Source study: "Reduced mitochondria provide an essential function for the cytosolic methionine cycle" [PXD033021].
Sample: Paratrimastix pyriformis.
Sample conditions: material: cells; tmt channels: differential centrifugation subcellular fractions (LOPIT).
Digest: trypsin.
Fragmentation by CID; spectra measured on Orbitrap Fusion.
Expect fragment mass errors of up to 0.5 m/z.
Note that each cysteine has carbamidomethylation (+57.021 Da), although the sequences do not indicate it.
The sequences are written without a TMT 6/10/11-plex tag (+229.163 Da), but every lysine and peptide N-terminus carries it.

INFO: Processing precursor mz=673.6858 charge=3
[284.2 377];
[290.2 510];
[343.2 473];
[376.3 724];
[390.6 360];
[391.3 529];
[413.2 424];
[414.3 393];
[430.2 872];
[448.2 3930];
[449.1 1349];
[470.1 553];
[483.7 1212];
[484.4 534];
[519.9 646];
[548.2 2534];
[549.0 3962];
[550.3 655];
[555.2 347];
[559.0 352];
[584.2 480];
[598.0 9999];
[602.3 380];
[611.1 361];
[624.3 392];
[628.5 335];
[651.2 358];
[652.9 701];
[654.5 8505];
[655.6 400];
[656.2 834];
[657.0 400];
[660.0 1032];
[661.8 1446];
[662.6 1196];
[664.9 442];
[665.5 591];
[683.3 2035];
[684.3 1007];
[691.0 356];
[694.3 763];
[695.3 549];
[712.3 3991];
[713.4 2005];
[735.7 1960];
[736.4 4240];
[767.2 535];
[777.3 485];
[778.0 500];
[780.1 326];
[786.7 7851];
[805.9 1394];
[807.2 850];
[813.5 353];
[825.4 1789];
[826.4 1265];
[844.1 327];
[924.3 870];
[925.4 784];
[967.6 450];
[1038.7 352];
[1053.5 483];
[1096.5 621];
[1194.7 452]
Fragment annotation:
290.2,y2 +DR
448.2,y4 +GT
549.0,y5 +T
712.3,y6 +Y
825.4,y7 +I
413.2,y7²⁺
924.3,y8 +V
1053.5,y9 +E
343.2,b1 +L
555.2,b3 +PD
683.3,b4 +Q
483.7,b6²⁺ +PW
548.2,b7²⁺ +E
598.0,b8²⁺ +V
654.5,b9²⁺ +I
735.7,b10²⁺ +Y
786.7,b11²⁺ +T
430.2,y4-H2O
694.3,y6-H2O
660.0,y11-H2O²⁺
805.9,b12-H2O²⁺
449.1,y4 isotope
684.3,b4 isotope
713.4,y6 isotope
Best match: LPDQPWEVIYTGTDR
Match probability: 99%
Formula: C89[13C]4H140N21[15N]O28; Calculated mass: 2018.0312 Da; Intensity explained: 70%; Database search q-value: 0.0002; Source protein: E3 ubiquitin-protein ligase HECTD1 (PAPYR_2937, A0ABQ8UNF3); Position in protein: 223-237; Order taken from the database: P2-D3, P5-W6, G12-T13, D14-R15